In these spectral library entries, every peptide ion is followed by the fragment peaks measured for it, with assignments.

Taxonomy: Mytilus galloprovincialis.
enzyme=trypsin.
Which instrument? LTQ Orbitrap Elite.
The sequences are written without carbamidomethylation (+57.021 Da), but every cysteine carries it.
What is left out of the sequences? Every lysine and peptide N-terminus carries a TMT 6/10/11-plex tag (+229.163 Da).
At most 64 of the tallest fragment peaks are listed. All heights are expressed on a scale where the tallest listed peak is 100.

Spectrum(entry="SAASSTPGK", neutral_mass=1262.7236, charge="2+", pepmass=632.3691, data=[
    (132.14, 2),
    (173.15, 2),
    (175.16, 2),
    (186.15, 3),
    (188.16, 4),
    (229.17, 2),
    (230.17, 61, "tag ion"),
    (253.24, 77),
    (257.25, 79),
    (261.27, 100),
    (289.21, 9, "a1"),
    (301.19, 2),
    (317.20, 20, "b1"),
    (351.31, 6),
    (360.24, 10, "a2"),
    (372.23, 3),
    (373.22, 9),
    (376.23, 3),
    (376.28, 10, "y1"),
    (384.74, 3),
    (388.24, 20, "b2"),
    (429.09, 2),
    (431.28, 7, "a3"),
    (433.30, 3, "y2"),
    (436.56, 2),
    (459.28, 17, "b3"),
    (529.35, 3),
    (530.35, 79, "y3"),
    (546.31, 20, "b4"),
    (587.38, 3),
    (605.35, 7),
    (615.33, 9, "b5-H2O"),
    (677.39, 3),
    (690.36, 7),
    (706.39, 19, "a6"),
    (716.38, 12, "b6-H2O"),
    (718.43, 11, "y5"),
    (734.39, 40, "b6"),
    (749.46, 4),
    (761.43, 4),
    (805.46, 20, "y6"),
    (876.50, 12, "y7"),
    (888.47, 5, "b8"),
    (906.47, 3),
    (932.83, 2),
    (947.53, 11, "y8"),
    (954.93, 2),
    (1034.57, 13),
    (1061.58, 3),
    (1062.58, 6),
    (1064.59, 4),
    (1070.58, 4),
    (1072.60, 3),
    (1087.59, 3),
    (1088.60, 7),
    (1090.60, 4),
    (1105.60, 25),
    (1106.61, 95),
    (1108.61, 35),
    (1113.39, 2),
    (1129.63, 2),
    (1154.19, 2),
    (1227.01, 2),
    (1263.73, 11, "prec")
])
Confidence in the match: high